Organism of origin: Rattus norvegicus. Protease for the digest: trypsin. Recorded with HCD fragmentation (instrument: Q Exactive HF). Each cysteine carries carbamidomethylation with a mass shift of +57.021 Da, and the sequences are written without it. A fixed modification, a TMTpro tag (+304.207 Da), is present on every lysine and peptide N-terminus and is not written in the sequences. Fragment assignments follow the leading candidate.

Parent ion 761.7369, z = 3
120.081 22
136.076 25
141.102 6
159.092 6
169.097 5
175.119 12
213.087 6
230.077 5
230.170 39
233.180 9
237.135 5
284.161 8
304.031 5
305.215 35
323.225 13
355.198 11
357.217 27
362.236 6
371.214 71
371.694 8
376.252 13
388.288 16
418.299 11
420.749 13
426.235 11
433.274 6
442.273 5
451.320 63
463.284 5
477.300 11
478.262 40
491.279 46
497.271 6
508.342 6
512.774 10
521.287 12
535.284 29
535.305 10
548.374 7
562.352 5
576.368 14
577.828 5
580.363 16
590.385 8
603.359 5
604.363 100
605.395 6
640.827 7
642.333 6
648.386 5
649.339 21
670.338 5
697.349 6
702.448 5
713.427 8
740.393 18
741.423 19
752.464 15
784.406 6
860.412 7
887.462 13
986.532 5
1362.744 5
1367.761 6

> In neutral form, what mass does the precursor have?
Using (m/z − 1.00728) × 3, the mass is 2282.189 Da.

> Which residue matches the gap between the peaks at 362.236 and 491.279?
A gap of 129.043 fits glutamate (E), residue mass 129.043.

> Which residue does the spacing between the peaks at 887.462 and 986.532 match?
The gap comes to 99.070. The residue that fits is valine (V), residue mass 99.068.

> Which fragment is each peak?
immonium F (120.081); int DN (230.077); int HV (237.135); cleaved tag (305.215); b1 (362.236); b4^2 (371.214); b5^2 (420.749); y1 (451.320); a2 (463.284); b6^2 (478.262); b2 (491.279); b7^2 (535.284); y2-18 (562.352); a3 (576.368); y2 (580.363); b3 (604.363); b9-17^2 (640.827); b9^2 (649.339); a4 (713.427); y3 (740.393); b4 (741.423); y4 (887.462); y5 (986.532)

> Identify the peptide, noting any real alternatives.
GELHVDNIDVFCEK (prob. 0.99)

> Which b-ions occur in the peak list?
b1, b2, b3, b4, b5, b6, b7 and b9.

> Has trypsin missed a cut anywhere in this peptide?
Missed cleavages: none.

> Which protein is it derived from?
Probable imidazolonepropionase (Amdhd1, D4AAV1), residues 307 to 320; it is shared, with other genes numbering 1.